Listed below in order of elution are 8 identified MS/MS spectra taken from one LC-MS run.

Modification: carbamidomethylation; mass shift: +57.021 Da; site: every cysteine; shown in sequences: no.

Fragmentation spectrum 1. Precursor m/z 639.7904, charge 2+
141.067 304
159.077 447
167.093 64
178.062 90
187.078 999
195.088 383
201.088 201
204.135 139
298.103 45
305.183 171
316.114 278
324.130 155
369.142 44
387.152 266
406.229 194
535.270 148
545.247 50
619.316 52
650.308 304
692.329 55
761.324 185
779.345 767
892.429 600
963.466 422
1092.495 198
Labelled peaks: 204.135 (y2 +GK); 305.183 (y3 +T); 406.229 (y4 +T); 535.270 (y5 +E); 650.308 (y6 +D); 779.345 (y7 +E); 892.429 (y8 +I); 963.466 (y9 +A); 1092.495 (y10 +E); 316.114 (b3 +GEE); 387.152 (b4 +A); 761.324 (y7-H2O); 298.103 (b3-H2O); 369.142 (b4-H2O); 159.077 (a2); 201.088 (int EA)
Peptide candidates:
* GEEAIEDETTGK, probability 0.99

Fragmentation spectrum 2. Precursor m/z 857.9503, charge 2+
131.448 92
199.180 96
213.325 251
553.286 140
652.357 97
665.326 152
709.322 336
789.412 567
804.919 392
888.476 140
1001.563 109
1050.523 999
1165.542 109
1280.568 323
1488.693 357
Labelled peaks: 553.286 (y5); 652.357 (y6 +V); 789.412 (y7 +H); 888.476 (y8 +V); 1001.563 (y9 +L); 1488.693 (y14); 199.180 (a2)
Peptide candidates:
* IIGDEDALVHVSGHPR, probability 0.90

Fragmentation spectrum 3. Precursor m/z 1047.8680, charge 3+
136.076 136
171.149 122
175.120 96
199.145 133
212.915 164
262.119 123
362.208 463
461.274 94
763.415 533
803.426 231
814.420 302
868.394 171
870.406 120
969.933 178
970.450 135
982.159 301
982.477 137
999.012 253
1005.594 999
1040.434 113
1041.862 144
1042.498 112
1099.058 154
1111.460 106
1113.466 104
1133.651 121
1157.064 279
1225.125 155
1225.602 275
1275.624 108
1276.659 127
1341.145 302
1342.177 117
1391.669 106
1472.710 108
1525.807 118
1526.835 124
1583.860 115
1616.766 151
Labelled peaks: 175.120 (y1 +R); 1005.594 (y9); 1133.651 (y10 +Q); 1525.807 (y14); 763.415 (y14^2); 999.012 (y19^2); 1099.058 (y21^2 +SI); 1225.125 (y23^2 +HD); 1275.624 (y24^2 +T); 1341.145 (y25^2 +M); 199.145 (b2 +VV); 362.208 (b3 +Y); 461.274 (b4 +V); 1616.766 (b15); 171.149 (a2); 1041.862 (parent-H2O^3); 136.076 (imm. Y)
Peptide candidates:
* VVYVMTHDSIGLGEDGPTHQPVEHLAALR, probability 0.90

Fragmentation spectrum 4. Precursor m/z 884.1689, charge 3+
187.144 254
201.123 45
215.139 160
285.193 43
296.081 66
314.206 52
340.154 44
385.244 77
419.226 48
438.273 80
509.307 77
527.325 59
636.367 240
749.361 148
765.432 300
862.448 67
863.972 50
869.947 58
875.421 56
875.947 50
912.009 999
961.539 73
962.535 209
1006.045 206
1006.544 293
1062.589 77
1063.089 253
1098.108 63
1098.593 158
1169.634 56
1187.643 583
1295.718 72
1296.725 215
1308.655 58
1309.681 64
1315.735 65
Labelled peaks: 765.432 (y7); 961.539 (y9 +PV); 1187.643 (y11 +PE); 1315.735 (y12 +K); 912.009 (y17^2); 962.535 (y18^2 +T); 1006.045 (y19^2 +S); 1062.589 (y20^2 +L); 1098.108 (y21^2 +A); 215.139 (b2 +TI); 314.206 (b3 +V); 385.244 (b4 +A); 527.325 (b6 +AA); 1169.634 (y11-H2O); 438.273 (b5-H2O); 509.307 (b6-H2O); 187.144 (a2); 201.123 (int LS); 1006.544 (y19^2 iso1)
Peptide candidates:
* TIVAAALSTPPLAEKPEPVPPAEPVR, probability 0.90

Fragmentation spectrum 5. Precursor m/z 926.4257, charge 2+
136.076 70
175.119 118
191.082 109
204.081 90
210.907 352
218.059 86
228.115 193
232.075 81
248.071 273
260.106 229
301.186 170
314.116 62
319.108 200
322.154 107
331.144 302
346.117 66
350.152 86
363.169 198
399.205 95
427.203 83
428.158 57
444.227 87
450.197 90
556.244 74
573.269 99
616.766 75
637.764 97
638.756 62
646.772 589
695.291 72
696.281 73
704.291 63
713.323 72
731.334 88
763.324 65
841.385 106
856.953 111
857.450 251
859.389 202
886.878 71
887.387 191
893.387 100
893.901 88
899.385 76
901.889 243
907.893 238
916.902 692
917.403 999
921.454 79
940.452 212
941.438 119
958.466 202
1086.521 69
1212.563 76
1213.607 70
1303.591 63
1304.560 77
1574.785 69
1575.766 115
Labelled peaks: 363.169 (y3 +CAL); 450.197 (y4 +S); 260.106 (b2 +QM); 331.144 (b3 +A); 444.227 (b4 +L); 573.269 (b5 +E); 731.334 (b7 +GT); 859.389 (b8 +Q); 958.466 (b9 +V); 1086.521 (b10 +Q); 1303.591 (b12 +GC); 314.116 (b3-NH3); 427.203 (b4-NH3); 556.244 (b5-NH3); 713.323 (b7-H2O); 841.385 (b8-H2O); 940.452 (b9-H2O); 941.438 (b9-NH3); 917.403 (parent-H2O^2); 319.108 (int SCA); 346.117 (int QGC)
Peptide candidates:
* QMALEGTQVQGCVSCAL, probability 0.99

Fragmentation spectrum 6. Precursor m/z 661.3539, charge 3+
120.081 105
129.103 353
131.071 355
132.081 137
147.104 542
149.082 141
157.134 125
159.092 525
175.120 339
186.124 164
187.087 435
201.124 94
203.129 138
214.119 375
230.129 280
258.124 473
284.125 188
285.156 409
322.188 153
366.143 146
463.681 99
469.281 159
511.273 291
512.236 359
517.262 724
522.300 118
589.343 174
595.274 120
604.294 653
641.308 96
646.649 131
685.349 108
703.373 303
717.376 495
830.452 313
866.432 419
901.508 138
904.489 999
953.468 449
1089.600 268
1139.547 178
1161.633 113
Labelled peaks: 517.262 (y5); 604.294 (y6 +S); 717.376 (y7 +L); 901.508 (y9 +AI); 214.119 (b2 +VN); 285.156 (b3 +A); 469.281 (b5 +IA); 129.103 (y1-H2O); 186.124 (a2); 284.125 (int PGE); 512.236 (int PGEID)
Peptide candidates:
* VNAIAPGEIDTAILSPGTDK, probability 0.90

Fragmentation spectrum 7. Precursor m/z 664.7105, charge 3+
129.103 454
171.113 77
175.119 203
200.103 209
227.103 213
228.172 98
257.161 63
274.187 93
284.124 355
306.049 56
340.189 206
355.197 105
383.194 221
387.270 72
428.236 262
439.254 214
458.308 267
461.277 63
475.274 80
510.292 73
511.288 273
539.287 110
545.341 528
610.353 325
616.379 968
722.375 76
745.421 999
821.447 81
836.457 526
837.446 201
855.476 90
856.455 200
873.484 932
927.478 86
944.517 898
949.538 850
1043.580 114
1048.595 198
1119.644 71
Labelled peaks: 175.119 (y1 +R); 274.187 (y2 +V); 387.270 (y3 +I); 458.308 (y4 +A); 545.341 (y5 +S); 616.379 (y6 +A); 745.421 (y7 +E); 873.484 (y8 +Q); 944.517 (y9 +A); 1043.580 (y10 +V); 228.172 (b2 +VK); 511.288 (b5 +PDA); 610.353 (b6 +V); 836.457 (b8 +PE); 949.538 (b9 +L); 475.274 (b9^2); 1048.595 (b10 +V); 1119.644 (b11 +A); 257.161 (y2-NH3); 855.476 (y8-H2O); 856.455 (y8-NH3); 428.236 (y8-H2O^2); 927.478 (y9-NH3); 171.113 (int AV); 200.103 (int AQ); 227.103 (int PE); 284.124 (int PDA); 340.189 (int PEL); 383.194 (int PDAV); 439.254 (int VPEL); 510.292 (int PELVA)
Peptide candidates:
* VKPDAVPELVAQEASAIVR, probability 0.98

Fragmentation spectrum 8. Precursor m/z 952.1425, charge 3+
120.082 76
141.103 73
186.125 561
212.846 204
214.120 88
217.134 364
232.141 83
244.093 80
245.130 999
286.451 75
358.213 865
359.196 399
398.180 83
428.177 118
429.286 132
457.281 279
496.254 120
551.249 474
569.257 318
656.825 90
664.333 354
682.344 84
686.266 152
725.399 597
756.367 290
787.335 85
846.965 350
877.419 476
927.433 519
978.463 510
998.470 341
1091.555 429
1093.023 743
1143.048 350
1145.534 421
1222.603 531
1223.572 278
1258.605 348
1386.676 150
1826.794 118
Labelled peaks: 359.196 (y3 +PDK); 496.254 (y4 +H); 756.367 (y6 +PY); 927.433 (y8 +GN); 998.470 (y9 +A); 1145.534 (y10 +F); 1258.605 (y11 +L); 1386.676 (y13 +GA); 1093.023 (y20^2); 214.120 (b2 +NV); 656.825 (y12-NH3^2); 186.125 (a2); 358.213 (int PFI); 398.180 (int PYH); 428.177 (int PSQD); 457.281 (int VPFI); 686.266 (int PSQDEE); 120.082 (imm. F)
Peptide candidates:
* NVPFIVPSQDEELGALFAGNPYHPDK, probability 0.90

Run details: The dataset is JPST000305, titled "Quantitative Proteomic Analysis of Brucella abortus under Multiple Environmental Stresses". In terms of species, the sample is from Brucella abortus. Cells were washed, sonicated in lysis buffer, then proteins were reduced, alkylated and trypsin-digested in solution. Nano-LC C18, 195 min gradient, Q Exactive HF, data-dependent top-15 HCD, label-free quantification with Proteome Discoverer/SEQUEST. The sample: strain: 104-M; material: cells. The proteins were cleaved with trypsin.